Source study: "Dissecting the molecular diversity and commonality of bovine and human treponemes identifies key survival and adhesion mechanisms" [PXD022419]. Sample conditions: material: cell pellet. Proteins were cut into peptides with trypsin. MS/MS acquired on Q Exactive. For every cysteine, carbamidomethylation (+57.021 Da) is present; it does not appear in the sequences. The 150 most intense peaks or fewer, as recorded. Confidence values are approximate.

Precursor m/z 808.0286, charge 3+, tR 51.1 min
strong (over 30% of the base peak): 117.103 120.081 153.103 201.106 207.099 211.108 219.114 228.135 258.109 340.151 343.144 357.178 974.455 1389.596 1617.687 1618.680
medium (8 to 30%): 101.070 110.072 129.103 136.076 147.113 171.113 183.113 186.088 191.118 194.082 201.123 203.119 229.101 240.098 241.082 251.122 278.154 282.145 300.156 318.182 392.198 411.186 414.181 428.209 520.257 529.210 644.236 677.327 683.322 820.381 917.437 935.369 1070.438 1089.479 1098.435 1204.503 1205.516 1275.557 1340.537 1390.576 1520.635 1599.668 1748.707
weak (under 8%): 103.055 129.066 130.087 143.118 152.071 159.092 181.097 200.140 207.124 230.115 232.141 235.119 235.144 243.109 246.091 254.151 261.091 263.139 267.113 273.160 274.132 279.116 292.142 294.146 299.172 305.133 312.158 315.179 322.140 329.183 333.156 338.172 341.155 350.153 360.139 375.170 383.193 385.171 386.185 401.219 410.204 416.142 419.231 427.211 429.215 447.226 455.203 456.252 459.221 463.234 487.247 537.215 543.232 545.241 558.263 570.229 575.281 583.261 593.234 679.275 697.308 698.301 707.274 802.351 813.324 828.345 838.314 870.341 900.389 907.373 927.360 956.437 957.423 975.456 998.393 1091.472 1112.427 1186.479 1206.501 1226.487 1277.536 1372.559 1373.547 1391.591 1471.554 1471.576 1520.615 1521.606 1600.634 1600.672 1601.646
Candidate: VQEVAFMPMNADDGPHYGANMK (99%)
Mods: none; Chemical formula: C104H156N28O33S3; Calculated monoisotopic mass: 2421.0552 Da; Intensity explained: 69%; Bond coverage: 19 of 21; Source protein: 34 kDa membrane antigen (HMPREF9195_02240, A0AA87NND5); Protein positions: 132-153
Ion assignments: 101.070: immonium Q, 110.072: immonium H, 120.081: immonium F, 129.066: internal-GA, 129.103: y1-H2O, 130.087: y1-NH3, 136.076: immonium Y, 143.118: internal-VA-CO, 147.113: y1, 171.113: internal-VA, 186.088: internal-NA, 191.118: internal-AF-CO, 200.140: a2, 201.106: internal-MP-CO, 207.124: internal-PH-CO, 211.108: b2-NH3, 219.114: internal-AF, 228.135: b2, 229.101: internal-MP, 230.115: internal-QE-CO, 235.119: internal-PH, 240.098: internal-QE-H2O, 243.109: internal-GAN, 246.091: internal-MN, 251.122: internal-FM-CO, 258.109: internal-QE, 278.154: y2, 279.116: internal-FM, 282.145: internal-EVA-H2O, 292.142: internal-GPH, 300.156: internal-EVA, 318.182: internal-VAF, 329.183: a3, 340.151: b3-NH3, 341.155: b3-NH3 M+1, 343.144: internal-PMN, 350.153: internal-AFM, 357.178: b3, 375.170: y3-NH3, 392.198: y3, 414.181: internal-PMNA, 416.142: internal-NADD, 447.226: internal-EVAF, 455.203: internal-GPHY, 456.252: b4, 459.221: y8++, 463.234: y4, 520.257: y5, 529.210: internal-PMNAD, 545.241: y10++, 644.236: internal-PMNADD, 683.322: y6, 802.351: prec-NH3+++, 820.381: y7, 917.437: y8, 957.423: y9-NH3, 974.455: y9, 975.456: y9 M+1, 1089.479: y10, 1204.503: y11, 1205.516: y11 M+1, 1275.557: y12, 1372.559: y13-NH3, 1389.596: y13, 1520.635: y14, 1599.668: y15-H2O, 1600.672: y15-H2O M+1, 1617.687: y15, 1618.680: y15 M+1, 1748.707: y16